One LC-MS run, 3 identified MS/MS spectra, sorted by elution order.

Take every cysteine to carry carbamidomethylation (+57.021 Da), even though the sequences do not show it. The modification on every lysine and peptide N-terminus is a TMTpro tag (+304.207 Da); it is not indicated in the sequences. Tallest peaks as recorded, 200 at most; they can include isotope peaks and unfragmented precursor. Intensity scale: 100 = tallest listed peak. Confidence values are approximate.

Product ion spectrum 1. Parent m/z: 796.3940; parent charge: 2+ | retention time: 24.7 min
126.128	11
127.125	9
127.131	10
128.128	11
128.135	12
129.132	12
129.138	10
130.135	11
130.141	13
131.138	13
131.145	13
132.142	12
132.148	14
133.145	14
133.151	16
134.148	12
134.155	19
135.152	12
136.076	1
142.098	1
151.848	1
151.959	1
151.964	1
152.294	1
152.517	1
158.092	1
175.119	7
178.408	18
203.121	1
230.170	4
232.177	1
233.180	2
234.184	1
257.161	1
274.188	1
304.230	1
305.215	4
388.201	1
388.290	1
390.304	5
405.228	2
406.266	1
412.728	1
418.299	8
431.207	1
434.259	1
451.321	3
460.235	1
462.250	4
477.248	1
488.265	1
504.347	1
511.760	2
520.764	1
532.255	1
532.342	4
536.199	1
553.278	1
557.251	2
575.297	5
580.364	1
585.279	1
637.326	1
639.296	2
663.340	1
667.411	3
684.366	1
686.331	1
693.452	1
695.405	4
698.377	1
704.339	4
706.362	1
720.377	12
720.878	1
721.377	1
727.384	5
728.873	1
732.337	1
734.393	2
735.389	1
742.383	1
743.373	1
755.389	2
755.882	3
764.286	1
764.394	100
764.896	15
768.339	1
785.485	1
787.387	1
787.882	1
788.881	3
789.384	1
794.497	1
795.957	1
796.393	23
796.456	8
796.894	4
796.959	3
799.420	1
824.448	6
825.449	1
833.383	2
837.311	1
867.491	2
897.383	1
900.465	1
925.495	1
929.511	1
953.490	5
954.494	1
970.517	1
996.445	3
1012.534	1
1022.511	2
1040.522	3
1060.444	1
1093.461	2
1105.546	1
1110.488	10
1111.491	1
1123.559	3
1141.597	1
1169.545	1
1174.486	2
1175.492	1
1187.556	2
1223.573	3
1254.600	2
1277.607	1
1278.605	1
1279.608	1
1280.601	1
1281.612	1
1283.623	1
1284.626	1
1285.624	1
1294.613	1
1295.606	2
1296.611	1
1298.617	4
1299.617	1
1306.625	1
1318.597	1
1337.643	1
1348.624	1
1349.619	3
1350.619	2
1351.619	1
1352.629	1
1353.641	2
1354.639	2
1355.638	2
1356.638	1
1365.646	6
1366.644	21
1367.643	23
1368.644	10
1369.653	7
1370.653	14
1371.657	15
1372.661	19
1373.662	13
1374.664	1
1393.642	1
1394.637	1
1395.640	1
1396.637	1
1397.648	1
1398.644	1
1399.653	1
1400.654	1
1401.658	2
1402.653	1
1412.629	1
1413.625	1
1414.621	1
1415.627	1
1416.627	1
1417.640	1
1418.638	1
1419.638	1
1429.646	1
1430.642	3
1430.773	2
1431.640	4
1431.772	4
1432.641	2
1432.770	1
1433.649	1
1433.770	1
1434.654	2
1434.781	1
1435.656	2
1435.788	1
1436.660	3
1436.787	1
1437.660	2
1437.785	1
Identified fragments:
- y1, 175.12
- y2, 274.19
- y3, 405.23
- y5, 639.30
- y6, 768.34
- y7, 897.38
- y8, 1060.44
- y9, 1174.49
- b1, 418.30
- b2, 532.34
- b3, 695.41
- b4, 824.45
- b5, 953.49
- b6, 1040.52
- b7, 1187.56
- b8, 1318.60
- y1-NH3, 158.09
- y2-NH3, 257.16
- y3-NH3, 388.20
- y4-CH4SO, 488.27
- y5-CH4SO, 575.30
- y6-CH4SO, 704.34
- y7-CH4SO, 833.38
- y8-CH4SO, 996.45
- y9-CH4SO, 1110.49
- b6-H2O, 1022.51
- b7-CH4SO, 1123.56
- b7-H2O, 1169.55
- b8-CH4SO, 1254.60
- a1, 390.30
- a2, 504.35
- a3, 667.41
- a4, 796.46
- a5, 925.50
- a6, 1012.53
- p-CH4SO 2+, 764.39
- p-H2O 2+, 787.39
- p 2+, 796.39
- imm. Y, 136.08
- intact tag, 305.22
- tag reporter, 126.13
- tag reporter, 127.13
- tag reporter, 127.13
- tag reporter, 128.13
- tag reporter, 128.14
- tag reporter, 129.13
- tag reporter, 129.14
- tag reporter, 130.14
- tag reporter, 130.14
- tag reporter, 131.14
- tag reporter, 131.15
- tag reporter, 132.14
- tag reporter, 132.15
- tag reporter, 133.15
- tag reporter, 133.15
- tag reporter, 134.15
- tag reporter, 134.16
- tag reporter, 135.15
- p-CH4SO 2+ isotope, 764.90
- p-H2O 2+ isotope, 787.88
- p 2+ isotope, 796.89
- b4 isotope, 825.45
- b5 isotope, 954.49
- y9-CH4SO isotope, 1111.49
- y9 isotope, 1175.49
Candidates, best first: {"INYEESM(+15.99)MVR": "good, 90%"}
Bond coverage: 9 of 9

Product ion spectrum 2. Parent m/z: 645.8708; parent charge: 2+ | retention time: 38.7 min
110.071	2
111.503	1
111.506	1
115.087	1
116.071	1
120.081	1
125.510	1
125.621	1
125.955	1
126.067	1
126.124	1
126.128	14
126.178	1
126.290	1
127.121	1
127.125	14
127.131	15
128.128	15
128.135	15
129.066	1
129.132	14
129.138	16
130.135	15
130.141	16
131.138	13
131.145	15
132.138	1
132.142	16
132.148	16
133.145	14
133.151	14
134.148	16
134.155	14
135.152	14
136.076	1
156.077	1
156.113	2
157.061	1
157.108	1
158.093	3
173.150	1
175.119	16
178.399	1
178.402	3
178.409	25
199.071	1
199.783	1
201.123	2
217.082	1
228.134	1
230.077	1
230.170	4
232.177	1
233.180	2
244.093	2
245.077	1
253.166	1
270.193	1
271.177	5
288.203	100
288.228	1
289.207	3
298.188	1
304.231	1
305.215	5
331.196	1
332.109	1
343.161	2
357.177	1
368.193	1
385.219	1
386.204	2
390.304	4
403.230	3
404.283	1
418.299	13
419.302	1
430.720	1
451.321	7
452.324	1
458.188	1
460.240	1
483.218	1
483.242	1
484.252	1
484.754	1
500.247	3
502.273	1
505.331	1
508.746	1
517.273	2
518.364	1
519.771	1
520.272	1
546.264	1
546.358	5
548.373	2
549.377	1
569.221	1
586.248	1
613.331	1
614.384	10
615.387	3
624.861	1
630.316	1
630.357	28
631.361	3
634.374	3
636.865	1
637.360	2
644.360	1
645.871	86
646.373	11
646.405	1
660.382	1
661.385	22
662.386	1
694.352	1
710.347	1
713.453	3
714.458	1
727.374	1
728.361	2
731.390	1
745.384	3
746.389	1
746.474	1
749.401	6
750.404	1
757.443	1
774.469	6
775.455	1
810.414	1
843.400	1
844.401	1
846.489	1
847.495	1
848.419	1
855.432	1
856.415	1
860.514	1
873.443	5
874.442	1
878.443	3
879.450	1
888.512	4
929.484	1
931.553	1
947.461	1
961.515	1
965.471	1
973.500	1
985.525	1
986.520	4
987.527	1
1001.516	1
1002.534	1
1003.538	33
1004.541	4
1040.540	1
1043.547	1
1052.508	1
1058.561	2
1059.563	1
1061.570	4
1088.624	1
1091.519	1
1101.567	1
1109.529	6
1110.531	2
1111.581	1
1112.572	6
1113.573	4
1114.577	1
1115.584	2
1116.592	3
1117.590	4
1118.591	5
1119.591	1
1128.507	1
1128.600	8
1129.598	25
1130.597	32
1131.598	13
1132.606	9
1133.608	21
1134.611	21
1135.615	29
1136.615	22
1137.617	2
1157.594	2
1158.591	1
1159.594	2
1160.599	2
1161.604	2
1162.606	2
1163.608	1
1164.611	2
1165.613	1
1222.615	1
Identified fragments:
- y1, 175.12
- y2, 288.20
- y3, 403.23
- y4, 517.27
- y5, 630.36
- y6, 745.38
- y7, 873.44
- b1, 418.30
- b2, 546.36
- b3, 661.39
- b4, 774.47
- b5, 888.51
- b6, 1003.54
- y1-H2O, 157.11
- y1-NH3, 158.09
- y2-H2O, 270.19
- y2-NH3, 271.18
- y3-H2O, 385.22
- y3-NH3, 386.20
- y4-NH3, 500.25
- y5-NH3, 613.33
- y6-H2O, 727.37
- y6-NH3, 728.36
- y7-H2O, 855.43
- y7-NH3, 856.42
- b4-NH3, 757.44
- b6-H2O, 985.53
- b6-NH3, 986.52
- a1, 390.30
- a2, 518.36
- a4, 746.47
- a5, 860.51
- p-H2O 2+, 636.87
- p-NH3 2+, 637.36
- p 2+, 645.87
- internal LN, 228.13
- internal ND, 230.08
- internal QD, 244.09
- internal DLN, 343.16
- internal QDL, 357.18
- internal DLND, 458.19
- intact tag, 305.22
- tag reporter, 126.12
- tag reporter, 126.13
- tag reporter, 127.12
- tag reporter, 127.13
- tag reporter, 127.13
- tag reporter, 128.13
- tag reporter, 128.14
- tag reporter, 129.13
- tag reporter, 129.14
- tag reporter, 130.14
- tag reporter, 130.14
- tag reporter, 131.14
- tag reporter, 131.15
- tag reporter, 132.14
- tag reporter, 132.14
- tag reporter, 132.15
- tag reporter, 133.15
- tag reporter, 133.15
- tag reporter, 134.15
- tag reporter, 134.16
- tag reporter, 135.15
- y2 isotope, 289.21
- b1 isotope, 419.30
- y5 isotope, 631.36
- p 2+ isotope, 646.37
- b3 isotope, 662.39
- y6 isotope, 746.39
- y7 isotope, 874.44
- b6-NH3 isotope, 987.53
- b6 isotope, 1004.54
Candidates, best first: {"LQDLNDLR": "firm, 99%"}
Bond coverage: 7 of 7

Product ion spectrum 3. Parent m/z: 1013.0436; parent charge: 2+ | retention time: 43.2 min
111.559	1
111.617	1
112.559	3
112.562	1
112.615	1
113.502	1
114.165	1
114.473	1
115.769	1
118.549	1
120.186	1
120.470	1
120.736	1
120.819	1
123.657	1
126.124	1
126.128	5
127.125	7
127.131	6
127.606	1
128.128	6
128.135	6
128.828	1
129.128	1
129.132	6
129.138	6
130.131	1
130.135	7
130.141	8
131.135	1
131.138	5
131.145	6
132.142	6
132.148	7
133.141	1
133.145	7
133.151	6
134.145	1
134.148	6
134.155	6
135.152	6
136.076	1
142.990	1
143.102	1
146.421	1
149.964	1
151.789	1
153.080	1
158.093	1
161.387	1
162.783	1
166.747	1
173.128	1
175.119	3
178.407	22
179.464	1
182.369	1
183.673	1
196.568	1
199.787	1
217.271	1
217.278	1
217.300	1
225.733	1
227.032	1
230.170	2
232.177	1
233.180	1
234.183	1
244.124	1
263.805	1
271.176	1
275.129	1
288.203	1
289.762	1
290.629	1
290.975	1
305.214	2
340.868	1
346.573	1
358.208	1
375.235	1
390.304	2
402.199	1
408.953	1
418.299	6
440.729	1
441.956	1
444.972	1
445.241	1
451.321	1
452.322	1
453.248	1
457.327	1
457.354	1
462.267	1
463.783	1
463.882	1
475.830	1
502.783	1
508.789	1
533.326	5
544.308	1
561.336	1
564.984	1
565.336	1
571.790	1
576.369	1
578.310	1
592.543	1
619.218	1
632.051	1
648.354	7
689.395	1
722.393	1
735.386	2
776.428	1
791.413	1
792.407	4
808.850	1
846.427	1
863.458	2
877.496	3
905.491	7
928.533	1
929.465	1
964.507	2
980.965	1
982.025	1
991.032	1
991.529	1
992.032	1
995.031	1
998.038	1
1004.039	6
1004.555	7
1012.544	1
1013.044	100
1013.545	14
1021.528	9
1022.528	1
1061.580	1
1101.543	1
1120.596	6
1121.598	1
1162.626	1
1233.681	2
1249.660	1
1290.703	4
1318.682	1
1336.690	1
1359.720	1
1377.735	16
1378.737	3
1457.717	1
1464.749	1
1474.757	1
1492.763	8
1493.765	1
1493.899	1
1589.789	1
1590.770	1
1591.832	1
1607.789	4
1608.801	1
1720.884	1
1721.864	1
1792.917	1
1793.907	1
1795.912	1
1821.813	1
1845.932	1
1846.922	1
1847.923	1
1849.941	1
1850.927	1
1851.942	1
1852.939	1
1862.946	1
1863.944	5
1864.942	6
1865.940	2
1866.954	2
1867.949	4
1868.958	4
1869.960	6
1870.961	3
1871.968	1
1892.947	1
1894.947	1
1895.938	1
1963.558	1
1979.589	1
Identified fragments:
- y1, 175.12
- y2, 288.20
- y3, 375.24
- y4, 462.27
- y5, 561.34
- y6, 689.40
- y7, 776.43
- y8, 863.46
- y9, 964.51
- y10, 1021.53
- y11, 1120.60
- y12, 1233.68
- y13, 1290.70
- y14, 1377.74
- y15, 1492.76
- y16, 1607.79
- b1, 418.30
- b2, 533.33
- b3, 648.35
- b4, 735.39
- b5, 792.41
- b6, 905.49
- b7, 1004.56
- b8, 1061.58
- b9, 1162.63
- b10, 1249.66
- b11, 1336.69
- b12, 1464.75
- y1-NH3, 158.09
- y2-NH3, 271.18
- y3-NH3, 358.21
- y4-NH3, 445.24
- y5-NH3, 544.31
- y8-NH3, 846.43
- y14-H2O, 1359.72
- y15-H2O, 1474.76
- y16-H2O, 1589.79
- y16-NH3, 1590.77
- b11-H2O, 1318.68
- a1, 390.30
- a6, 877.50
- p-H2O 2+, 1004.04
- p 2+, 1013.04
- internal SSQV, 402.20
- intact tag, 305.21
- tag reporter, 126.12
- tag reporter, 126.13
- tag reporter, 127.13
- tag reporter, 127.13
- tag reporter, 128.13
- tag reporter, 128.14
- tag reporter, 129.13
- tag reporter, 129.13
- tag reporter, 129.14
- tag reporter, 130.13
- tag reporter, 130.14
- tag reporter, 130.14
- tag reporter, 131.14
- tag reporter, 131.14
- tag reporter, 131.15
- tag reporter, 132.14
- tag reporter, 132.15
- tag reporter, 133.14
- tag reporter, 133.15
- tag reporter, 133.15
- tag reporter, 134.15
- tag reporter, 134.15
- tag reporter, 134.16
- tag reporter, 135.15
- p 2+ isotope, 1013.55
- y10 isotope, 1022.53
- y11 isotope, 1121.60
- y14 isotope, 1378.74
- y15 isotope, 1493.77
- y16 isotope, 1608.80
Candidates, best first: {"LDDSGIVGTSSQVSSLR": "firm, 99%"}
Bond coverage: 16 of 16

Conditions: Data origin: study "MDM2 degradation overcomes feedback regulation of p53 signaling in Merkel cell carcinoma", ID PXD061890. In terms of species, the sample is from Homo sapiens. The protein sample was treated with trypsin for digestion. Which instrument and fragmentation? Orbitrap Fusion Lumos and HCD.